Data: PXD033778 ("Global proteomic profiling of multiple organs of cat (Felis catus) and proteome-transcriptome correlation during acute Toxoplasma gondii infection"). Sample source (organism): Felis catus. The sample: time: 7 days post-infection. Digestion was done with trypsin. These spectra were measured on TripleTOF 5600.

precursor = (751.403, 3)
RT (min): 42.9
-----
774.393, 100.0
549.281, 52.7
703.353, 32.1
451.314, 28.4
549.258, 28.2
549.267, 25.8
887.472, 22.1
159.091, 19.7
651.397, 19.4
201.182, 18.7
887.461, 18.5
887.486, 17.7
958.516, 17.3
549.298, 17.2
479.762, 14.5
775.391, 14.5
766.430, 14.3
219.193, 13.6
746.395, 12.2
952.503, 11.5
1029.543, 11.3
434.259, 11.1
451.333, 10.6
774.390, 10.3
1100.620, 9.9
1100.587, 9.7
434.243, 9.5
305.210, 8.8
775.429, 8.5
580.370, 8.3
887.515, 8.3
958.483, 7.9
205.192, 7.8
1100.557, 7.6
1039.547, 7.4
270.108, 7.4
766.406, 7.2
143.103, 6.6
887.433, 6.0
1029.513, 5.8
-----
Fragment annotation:
451.31 → y1 +K[iTRAQ8plex]
580.37 → y2 +E
651.40 → y3 +A
766.43 → y4 +D
952.50 → y5 +W
1039.55 → y6 +S
775.43 → y12 2+
434.26 → b1 +[iTRAQ8plex]-E
549.28 → b2 +D
703.35 → b4 +PG
774.39 → b5 +A
887.47 → b6 +L
958.52 → b7 +A
1029.54 → b8 +A
1100.59 → b9 +A
746.40 → a5
270.11 → internal DPG
159.09 → Imm-W
305.21 → cleaved tag
775.39 → b5 isotope
Ranking:
1. [iTRAQ8plex]-EDPGALAAALSWDAEK[iTRAQ8plex] [0.99]
PTMs: an iTRAQ 8-plex tag on the N-terminus and an iTRAQ 8-plex tag on K16
Elemental formula: C86[13C]14H158N24[15N]2O32
Bond coverage: 14 of 15
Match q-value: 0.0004
Organism: Felis catus
Neutral mass: 2251.187 Da